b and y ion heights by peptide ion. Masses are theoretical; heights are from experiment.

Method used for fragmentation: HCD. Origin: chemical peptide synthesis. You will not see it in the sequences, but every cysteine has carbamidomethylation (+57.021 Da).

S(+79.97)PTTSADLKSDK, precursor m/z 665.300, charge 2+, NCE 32
147.113, int 19 y1
262.140, int 14 y2
265.058, int 18 b2
349.172, int 45 y3
366.106, int 6 b3
432.227, int 3 y8^2
477.267, int 19 y4
482.751, int 5 y9^2
533.275, int 13 y10^2
581.801, int 29 y11^2
590.351, int 35 y5
705.378, int 18 y6
776.415, int 27 y7
863.447, int 88 y8
964.495, int 100 y9
1065.542, int 22 y10

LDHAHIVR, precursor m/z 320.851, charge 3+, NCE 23
175.119, int 14 y1
229.118, int 5 b2
262.669, int 3 y4^2
274.187, int 18 y2
287.640, int 6 b5^2
298.187, int 5 y5^2
366.717, int 47 y6^2
387.271, int 24 y3
424.230, int 100 y7^2
437.214, int 3 b4
524.330, int 34 y4
574.273, int 6 b5
595.367, int 39 y5

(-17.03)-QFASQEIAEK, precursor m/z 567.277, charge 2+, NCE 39
147.113, int 100 y1
259.108, int 24 b2
276.155, int 28 y2
330.145, int 21 b3
347.193, int 77 y3
417.177, int 12 b4
460.277, int 40 y4
545.235, int 4 b5
589.319, int 41 y5
674.278, int 12 b6
717.378, int 12 y6
804.410, int 29 y7
875.447, int 7 y8

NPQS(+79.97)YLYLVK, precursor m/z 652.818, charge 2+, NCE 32
147.113, int 100 y1
246.181, int 64 y2
340.162, int 14 b3
359.265, int 39 y3
522.329, int 42 y4
595.797, int 75 y9^2
635.413, int 19 y5
783.307, int 14 b6
798.476, int 19 y6
965.474, int 28 y7

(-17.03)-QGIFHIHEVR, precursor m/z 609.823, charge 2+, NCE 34
175.119, int 44 y1
274.187, int 56 y2
395.720, int 44 y6^2
403.230, int 23 y3
469.254, int 13 y7^2
473.233, int 6 b8^2
540.289, int 100 y4
566.272, int 56 b5
653.373, int 67 y5
679.356, int 14 b6
790.432, int 35 y6
816.415, int 13 b7
937.500, int 8 y7
945.458, int 17 b8

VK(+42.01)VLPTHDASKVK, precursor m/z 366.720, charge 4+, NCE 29
147.113, int 30 y1
246.181, int 16 y2
262.149, int 1 y7^3
266.676, int 3 y5^2
270.181, int 100 b2
328.182, int 8 y9^3
369.250, int 62 b3
374.276, int 4 y3
392.719, int 44 y7^2
443.243, int 24 y8^2
455.601, int 2 y12^3
461.308, int 9 y4
466.764, int 1 b8^2
482.334, int 10 b4
491.769, int 46 y9^2
532.345, int 14 y5
548.311, int 10 y10^2
647.372, int 24 y6
784.431, int 13 y7
885.479, int 8 y8
982.532, int 3 y9

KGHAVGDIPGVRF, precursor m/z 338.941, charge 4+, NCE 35
162.095, int 1 b3^2
166.086, int 4 y1
186.124, int 2 b2
197.614, int 3 b4^2
247.148, int 7 b5^2
275.658, int 9 b6^2
288.169, int 55 y5^2
322.187, int 10 y2
323.183, int 16 b3
333.172, int 79 b7^2
389.714, int 3 b8^2
394.220, int 19 b4
421.256, int 14 y3
478.277, int 100 y4
493.288, int 7 b5
550.310, int 4 b6
575.330, int 33 y5
665.337, int 31 b7

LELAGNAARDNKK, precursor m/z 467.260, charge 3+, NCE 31
147.113, int 18 y1
243.134, int 38 b2
275.208, int 3 y2
356.218, int 3 b3
389.251, int 5 y3
487.262, int 18 y9^2
506.265, int 3 b10^2
522.781, int 45 y10^2
579.323, int 100 y11^2
627.333, int 1 b12^2
643.844, int 32 y12^2
660.379, int 1 y5
731.416, int 3 y6
802.453, int 2 y7
916.496, int 2 y8
973.517, int 6 y9
1011.522, int 5 b10
1044.554, int 3 y10

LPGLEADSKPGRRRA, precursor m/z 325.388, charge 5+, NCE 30
211.144, int 11 b2
238.149, int 13 y6^3
246.156, int 6 y2
268.166, int 69 b3
309.858, int 78 y8^3
348.200, int 100 y9^3
356.720, int 79 y6^2
371.879, int 19 y10^3
381.250, int 14 b4
420.767, int 19 y7^2
464.283, int 44 y8^2
504.772, int 4 b10^2
510.292, int 5 b5
521.797, int 17 y9^2
557.315, int 15 y10^2
581.329, int 4 b6
621.837, int 20 y11^2
678.379, int 9 y12^2

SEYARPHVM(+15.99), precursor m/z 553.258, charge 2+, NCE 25
166.053, int 46 y1
217.082, int 62 b2
265.122, int 57 y2
363.689, int 4 y6^2
380.145, int 18 b3
402.181, int 4 y3
421.201, int 61 b7^2
445.221, int 100 y7^2
451.182, int 7 b4
470.735, int 79 b8^2
499.233, int 48 y4
509.742, int 20 y8^2
607.283, int 55 b5
655.334, int 23 y5
704.336, int 4 b6
726.372, int 45 y6
841.395, int 77 b7
889.435, int 70 y7
940.464, int 32 b8